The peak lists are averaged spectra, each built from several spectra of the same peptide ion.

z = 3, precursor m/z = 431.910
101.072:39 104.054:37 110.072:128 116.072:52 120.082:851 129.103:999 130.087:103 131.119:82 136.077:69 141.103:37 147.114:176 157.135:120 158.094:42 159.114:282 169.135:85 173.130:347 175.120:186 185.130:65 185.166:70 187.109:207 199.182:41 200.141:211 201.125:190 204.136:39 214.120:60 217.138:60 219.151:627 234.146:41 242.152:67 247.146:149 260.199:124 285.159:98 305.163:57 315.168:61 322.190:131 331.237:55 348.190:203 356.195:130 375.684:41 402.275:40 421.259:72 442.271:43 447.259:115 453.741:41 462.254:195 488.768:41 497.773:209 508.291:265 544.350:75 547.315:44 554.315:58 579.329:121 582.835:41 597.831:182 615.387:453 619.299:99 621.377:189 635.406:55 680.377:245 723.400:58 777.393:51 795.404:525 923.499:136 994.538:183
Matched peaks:
175.120  y1 +R
322.190  y2 +F
421.259  y3 +V
508.291  y4 +S
579.329  y5 +A
680.377  y6 +T
795.404  y7 +D
923.499  y8 +K
462.254  y8(2+)
994.538  y9 +A
497.773  y9(2+)
554.315  y10(2+) +I
597.831  y11(2+) +S
187.109  b2 +VS
158.094  y1-17
305.163  y2-17
777.393  y7-18
453.741  y8-17(2+)
488.768  y9-18(2+)
159.114  a2
157.135  internal-IA-28
173.130  internal-SI-28
185.130  internal-IA
200.141  internal-AK
201.125  internal-SI
219.151  internal-VF-28
247.146  internal-VF
315.168  internal-AKD
120.082  imm. F
Best hit: VSIAKDTASVFR
Posterior probability: 0.99
Modified residues: none | Elemental formula: C57H96N16O18 | Calculated monoisotopic mass: 1292.7089 Da | Intensity explained: 59% | Bond coverage: 11 of 11 | Residues whose order the peaks leave open: none

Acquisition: The material is from Escherichia coli. The technique used to fragment the peptides was HCD.